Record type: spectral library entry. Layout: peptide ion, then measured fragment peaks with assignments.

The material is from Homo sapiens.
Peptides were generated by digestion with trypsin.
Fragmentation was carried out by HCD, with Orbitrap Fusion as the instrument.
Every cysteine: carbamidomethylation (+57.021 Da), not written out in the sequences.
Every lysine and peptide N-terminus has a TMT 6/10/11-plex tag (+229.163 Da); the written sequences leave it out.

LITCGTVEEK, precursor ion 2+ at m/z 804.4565
133.0430, 2 <immonium C(cam)>
159.1325, 2
173.1492, 5
175.1177, 2
175.1559, 4
176.1590, 4
188.1592, 5
226.2638, 13
229.1665, 5
230.1694, 100 <tag ion>
248.1804, 2
314.2540, 2
315.2583, 26 <a1>
342.2661, 3
343.2530, 66 <b1>
376.2744, 29 <y1>
402.1451, 2
428.3418, 6 <a2>
456.3372, 30 <b2>
487.3073, 3 <y2-H2O>
505.3167, 17 <y2>
529.3903, 2 <a3>
539.3681, 2 <b3-H2O>
557.3846, 11 <b3>
634.3583, 17 <y3>
676.3546, 3
689.4203, 5 <a4>
717.4097, 7 <b4>
733.4302, 10 <y4>
734.4221, 2
758.9490, 2
774.4349, 8 <b5>
776.4209, 4
782.4464, 5
795.4471, 5 <p-H2O++>
795.9501, 6 <p-H2O++ M+1>
831.4622, 4
834.4788, 5 <y5>
847.4890, 5 <a6>
857.4655, 3 <b6-H2O>
875.4809, 14 <b6>
891.4968, 14 <y6>
946.5616, 2 <a7>
956.5400, 3 <b7-H2O>
974.5547, 10 <b7>
996.4711, 2
1051.5227, 14 <y7>
1103.5905, 11 <b8>
1109.5509, 2
1134.5586, 4 <y8-H2O>
1152.5732, 27 <y8>
1221.6339, 2
1232.6353, 7 <b9>
1247.6508, 2 <y9-H2O>
1250.6473, 4
1265.6602, 20 <y9>
1378.7426, 7
1406.7961, 2
1407.7665, 4
1432.7694, 5
1434.7654, 4
1449.7870, 8
1450.7781, 31
1453.7855, 23
Confidence: 99%

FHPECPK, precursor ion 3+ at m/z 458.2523
133.0425, 18 <immonium C(cam)>
175.1210, 1
175.1561, 2
176.1595, 3
199.1070, 40 <internal PE-CO>
199.1295, 2
213.0686, 3
224.1189, 1
226.2705, 8
227.1019, 36 <internal PE>
229.1667, 2
230.0956, 2
230.1695, 48 <tag ion>
237.1670, 11 <y2++>
243.6543, 22
244.1282, 2
247.1964, 3
248.1805, 4
257.6508, 11 <b2++>
272.0693, 2 <internal EC-H2O>
290.0809, 2 <internal EC>
296.1228, 2
301.1937, 1
306.1782, 2 <b3++>
308.1781, 4
313.2433, 2
316.2035, 3
317.1841, 3 <y3++>
330.2678, 3
349.2426, 23 <a1>
356.7010, 21
359.1374, 6
369.1186, 1 <internal PEC-H2O>
370.6985, 13 <b4++>
376.2761, 44 <y1>
377.2355, 74 <b1>
386.2599, 2
387.1333, 11 <internal PEC>
405.2094, 3
430.2291, 4 <y5++>
436.7176, 2
450.7142, 3 <b5++>
470.3056, 4
472.3238, 4
473.3272, 100 <y2>
486.3014, 39 <a2>
513.2912, 4
514.2957, 98 <b2>
549.0562, 1
615.3439, 2 <y3-H2O>
616.3295, 4 <y3-NH3>
617.3430, 3
633.3570, 24 <y3>
712.4003, 2 <a4>
740.3898, 6 <b4>
744.3953, 4 <y4-H2O>
762.3997, 12 <y4>
859.4550, 5 <y5>
872.4329, 2
Confidence: 99%

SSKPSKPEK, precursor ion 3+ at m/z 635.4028
155.1264, 7
156.1226, 8
157.1328, 7
158.1325, 8
159.1327, 5
173.1491, 7
175.1187, 7
175.1562, 7
186.1528, 4
188.1602, 6
226.2810, 5
230.1696, 83 <tag ion>
231.0972, 3
248.1803, 4
289.2072, 3 <a1>
317.2019, 7 <b1>
345.1988, 3
367.2507, 4
376.2762, 20 <y1>
381.2476, 6 <b3++>
387.1957, 6
404.2350, 4 <b2>
572.3586, 16 <y6++>
583.3636, 3
602.3696, 33 <y3>
602.8478, 3
625.3984, 3
629.3992, 6 <p-H2O+++>
637.9244, 10
651.9213, 14 <b6++>
671.3235, 3
687.4106, 3
733.5051, 6 <a3>
750.9817, 4 <y7++>
756.3640, 5
761.4900, 13 <b3>
764.9705, 4 <b8++>
773.9745, 10
794.5028, 7 <y8++>
795.4886, 6
795.9753, 5
798.4957, 3
838.0198, 16
859.0355, 4
865.0329, 7
865.5307, 10
873.5433, 39
874.0403, 100
962.6096, 5
986.5853, 6
987.5808, 6
988.5975, 8
1011.4829, 4
1143.7117, 14 <y6>
1148.7095, 5
1517.9133, 5
1519.9146, 5
1571.9404, 3
1573.9247, 3
1587.9475, 8
1589.9399, 22
1593.9524, 12
1594.9821, 8
1595.9635, 12
Confidence: 99%